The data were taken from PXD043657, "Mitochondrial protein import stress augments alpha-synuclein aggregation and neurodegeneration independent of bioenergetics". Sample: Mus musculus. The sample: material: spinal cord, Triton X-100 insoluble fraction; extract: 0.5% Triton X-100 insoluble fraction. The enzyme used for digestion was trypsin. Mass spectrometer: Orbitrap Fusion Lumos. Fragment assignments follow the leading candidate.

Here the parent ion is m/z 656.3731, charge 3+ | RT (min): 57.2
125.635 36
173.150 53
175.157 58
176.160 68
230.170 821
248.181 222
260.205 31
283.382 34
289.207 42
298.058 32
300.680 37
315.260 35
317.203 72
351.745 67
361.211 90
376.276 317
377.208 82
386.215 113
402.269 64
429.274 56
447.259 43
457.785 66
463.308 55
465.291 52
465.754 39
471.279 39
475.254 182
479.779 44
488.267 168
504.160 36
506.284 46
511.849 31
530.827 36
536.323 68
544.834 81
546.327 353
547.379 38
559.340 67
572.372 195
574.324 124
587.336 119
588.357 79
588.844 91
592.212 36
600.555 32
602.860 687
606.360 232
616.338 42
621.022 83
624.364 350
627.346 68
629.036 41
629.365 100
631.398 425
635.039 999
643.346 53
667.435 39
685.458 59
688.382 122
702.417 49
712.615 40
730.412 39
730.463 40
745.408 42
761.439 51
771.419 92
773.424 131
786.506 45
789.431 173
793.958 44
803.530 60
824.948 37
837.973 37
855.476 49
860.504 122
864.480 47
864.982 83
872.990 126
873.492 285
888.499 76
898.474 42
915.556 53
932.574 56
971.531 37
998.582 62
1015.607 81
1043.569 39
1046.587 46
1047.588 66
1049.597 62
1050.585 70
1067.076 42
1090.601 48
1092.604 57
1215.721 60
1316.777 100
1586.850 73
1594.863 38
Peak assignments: 376.28 [y1+], 351.75 [y4++], 803.53 [y5+], 402.27 [y5++], 932.57 [y6+], 317.20 [b1+], 488.27 [b3+], 587.34 [b4+], 688.38 [b5+], 789.43 [b6+], 888.50 [b7+], 572.37 [y3-NH3+], 685.46 [y4-NH3+], 786.51 [y5-NH3+], 915.56 [y6-NH3+], 457.79 [y6-H2O++], 1015.61 [y7-CH4SO+], 1215.72 [y9-CH4SO+], 1316.78 [y10-CH4SO+], 771.42 [b6-H2O+], 971.53 [b8-CH4SO+], 289.21 [a1+], 559.34 [a4+], 761.44 [a6+], 860.50 [a7+], 635.04 [precursor-CH4SO+++], 230.17 [tag ion]
Best hit: (tmt)-SGNVTTVM(ox)ETIGRK(tmt) 99%
Molecular formula: C77[13C]8H149N21[15N]2O27S; Calculated monoisotopic mass: 1966.0923 Da; Precursor mass error: +2.6 ppm; Explained intensity: 40%; Organism: Mus musculus; Observed mass: 1966.097 Da